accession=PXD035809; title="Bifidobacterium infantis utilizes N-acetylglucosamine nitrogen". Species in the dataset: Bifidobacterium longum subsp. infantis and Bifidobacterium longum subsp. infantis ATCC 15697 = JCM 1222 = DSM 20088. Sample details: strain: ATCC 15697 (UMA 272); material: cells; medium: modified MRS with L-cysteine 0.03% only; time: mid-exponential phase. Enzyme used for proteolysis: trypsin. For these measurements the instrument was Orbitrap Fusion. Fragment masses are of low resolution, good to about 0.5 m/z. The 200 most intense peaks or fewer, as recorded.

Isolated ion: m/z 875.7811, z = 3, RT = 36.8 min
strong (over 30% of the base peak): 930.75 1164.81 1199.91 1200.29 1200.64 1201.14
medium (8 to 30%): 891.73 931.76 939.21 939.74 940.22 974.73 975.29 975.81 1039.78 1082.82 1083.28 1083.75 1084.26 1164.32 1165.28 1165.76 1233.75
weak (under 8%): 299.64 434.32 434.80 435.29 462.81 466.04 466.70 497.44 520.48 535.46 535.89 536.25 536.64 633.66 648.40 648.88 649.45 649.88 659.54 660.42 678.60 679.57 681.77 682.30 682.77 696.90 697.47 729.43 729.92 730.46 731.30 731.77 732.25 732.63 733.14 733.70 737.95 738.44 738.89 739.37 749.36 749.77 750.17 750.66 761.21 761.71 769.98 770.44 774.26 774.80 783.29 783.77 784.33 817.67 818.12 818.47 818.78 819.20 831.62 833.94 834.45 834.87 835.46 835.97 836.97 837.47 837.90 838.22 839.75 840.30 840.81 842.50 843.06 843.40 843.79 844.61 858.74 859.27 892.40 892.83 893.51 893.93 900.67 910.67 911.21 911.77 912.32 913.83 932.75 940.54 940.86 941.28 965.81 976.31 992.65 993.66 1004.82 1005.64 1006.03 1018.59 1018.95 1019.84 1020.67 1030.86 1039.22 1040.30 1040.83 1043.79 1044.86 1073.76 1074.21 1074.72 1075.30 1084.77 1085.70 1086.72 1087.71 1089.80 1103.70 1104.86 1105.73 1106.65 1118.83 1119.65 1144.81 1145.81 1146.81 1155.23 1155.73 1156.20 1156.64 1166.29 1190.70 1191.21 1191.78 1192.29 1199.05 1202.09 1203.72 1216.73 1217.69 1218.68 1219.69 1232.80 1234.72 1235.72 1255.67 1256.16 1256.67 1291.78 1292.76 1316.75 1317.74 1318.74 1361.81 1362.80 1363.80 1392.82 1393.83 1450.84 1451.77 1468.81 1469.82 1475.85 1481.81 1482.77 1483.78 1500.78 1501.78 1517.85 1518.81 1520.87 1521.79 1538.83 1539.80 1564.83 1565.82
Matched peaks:
y_14^2 817.67
y_16^2 +SV 910.67
y_17^2 +G 939.21
y_18^2 +A 974.73
y_19^2 +E 1039.22
y_20^2 +S 1082.82
y_21^2 +Y 1164.32
y_22^2 +A 1199.91
b_7 749.36
b_11 1105.73
b_12 +Q 1233.75
b_11+i 1106.65
b_12+i 1234.72
First choice: VQAYSEAGSVIQTFTIPSSLDHFK (fairly confident, 90%); else VKAYSEAGSVIQTFTIPSSLDHFK (doubtful, 10%)
Another sequence also explains some of the peaks.
Mods: none | Error: +3.5 ppm | Matched intensity: 16% | Backbone bonds with an ion: 10 of 23 | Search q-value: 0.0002 | Source protein: Extracellular solute-binding protein, family 5 (Blon_0922, B7GQE2) | Location: 284-307 | Measured neutral mass: 2624.321 Da | Residues the ladder does not order: V1-Q2, S9-V10, T13-K24